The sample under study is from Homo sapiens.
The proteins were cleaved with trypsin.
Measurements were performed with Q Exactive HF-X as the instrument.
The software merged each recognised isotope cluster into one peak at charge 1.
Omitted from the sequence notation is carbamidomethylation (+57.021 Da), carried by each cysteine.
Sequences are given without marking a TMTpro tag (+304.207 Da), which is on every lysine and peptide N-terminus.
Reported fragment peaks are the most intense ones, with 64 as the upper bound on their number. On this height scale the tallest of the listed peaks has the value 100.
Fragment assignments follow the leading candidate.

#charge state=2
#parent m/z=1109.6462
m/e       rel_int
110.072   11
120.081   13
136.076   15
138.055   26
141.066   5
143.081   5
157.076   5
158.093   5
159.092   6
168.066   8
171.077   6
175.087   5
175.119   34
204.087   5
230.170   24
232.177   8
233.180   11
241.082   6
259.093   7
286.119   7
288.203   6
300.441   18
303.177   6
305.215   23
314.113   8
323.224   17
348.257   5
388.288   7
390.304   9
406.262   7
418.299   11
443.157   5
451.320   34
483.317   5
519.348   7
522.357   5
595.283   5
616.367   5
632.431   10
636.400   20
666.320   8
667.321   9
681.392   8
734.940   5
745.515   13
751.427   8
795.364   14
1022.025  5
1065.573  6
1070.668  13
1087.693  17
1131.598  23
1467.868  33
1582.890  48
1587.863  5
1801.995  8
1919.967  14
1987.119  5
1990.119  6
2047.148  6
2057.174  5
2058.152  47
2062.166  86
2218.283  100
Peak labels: imm. W = 159.092, tag ion = 305.215, a1 = 390.304, b1 = 418.299, y1 = 451.320, b2 = 519.348, y2 = 522.357, b3 = 632.431, y4 = 636.400, b4 = 745.515, y5 = 751.427, b6-NH3 = 1070.668, b6 = 1087.693, y9 = 1131.598, b10 = 1467.868, b11 = 1582.890, precursor = 2218.283
Putative IDs:
* ITLLWRPPADDGGAK (very high, 99%)
Modifications: only the fixed ones; Chemical formula: C89[13C]14H166N22[15N]4O27; Calculated monoisotopic mass: 2217.2767 Da; Mass error: +0.5 ppm; Protein match: Titin (TTN, Q8WZ42); Neutral mass: 2217.278 Da